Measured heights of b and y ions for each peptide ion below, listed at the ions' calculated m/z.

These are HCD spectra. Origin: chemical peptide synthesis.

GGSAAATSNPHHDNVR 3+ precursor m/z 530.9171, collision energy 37
moz=874.428, ab=100, ann=y7 | moz=640.316, ab=94, ann=y5 | moz=437.718, ab=81, ann=y7++ | moz=624.297, ab=62, ann=y11++ | moz=588.779, ab=47, ann=y10++ |
moz=659.816, ab=47, ann=y12++ | moz=389.191, ab=42, ann=y6++ | moz=388.230, ab=38, ann=y3 | moz=202.082, ab=36, ann=b3 | moz=503.257, ab=33, ann=y4 |
moz=777.375, ab=30, ann=y6 | moz=538.255, ab=27, ann=y9++ | moz=175.119, ab=17, ann=y1 | moz=1075.503, ab=16, ann=y9 | moz=273.119, ab=12, ann=b4 |
moz=320.662, ab=12, ann=y5++ | moz=988.471, ab=11, ann=y8 | moz=695.335, ab=9, ann=y13++ | moz=494.739, ab=7, ann=y8++ | moz=344.156, ab=6, ann=b5 |
moz=115.050, ab=5, ann=b2 | moz=274.187, ab=4, ann=y2 | moz=1176.550, ab=4, ann=y10 | moz=602.260, ab=2, ann=b13++ | moz=814.369, ab=2, ann=b10

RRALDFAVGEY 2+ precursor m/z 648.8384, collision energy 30
moz=558.301, ab=100, ann=b10++ | moz=612.358, ab=84, ann=b5 | moz=306.682, ab=55, ann=b5++ | moz=465.269, ab=39, ann=b8++ | moz=415.735, ab=34, ann=b7++ |
moz=685.319, ab=28, ann=y6 | moz=182.081, ab=22, ann=y1 | moz=493.780, ab=20, ann=b9++ | moz=467.214, ab=14, ann=y4 | moz=368.145, ab=11, ann=y3 |
moz=380.217, ab=9, ann=b6++ | moz=830.463, ab=6, ann=b7 | moz=311.124, ab=5, ann=y2 | moz=759.426, ab=5, ann=b6 | moz=929.532, ab=5, ann=b8 |
moz=497.331, ab=4, ann=b4 | moz=313.210, ab=3, ann=b2 | moz=986.553, ab=3, ann=b9 | moz=384.247, ab=2, ann=b3

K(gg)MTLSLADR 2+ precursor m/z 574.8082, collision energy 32
moz=775.431, ab=100, ann=y7 | moz=906.471, ab=34, ann=y8 | moz=561.299, ab=28, ann=y5 | moz=674.383, ab=25, ann=y6 | moz=175.119, ab=13, ann=y1 |
moz=374.186, ab=13, ann=b2 | moz=361.183, ab=8, ann=y3 | moz=475.233, ab=8, ann=b3 | moz=474.267, ab=7, ann=y4 | moz=290.146, ab=3, ann=y2 |
moz=338.178, ab=3, ann=b5++ | moz=588.317, ab=3, ann=b4 | moz=788.433, ab=1, ann=b6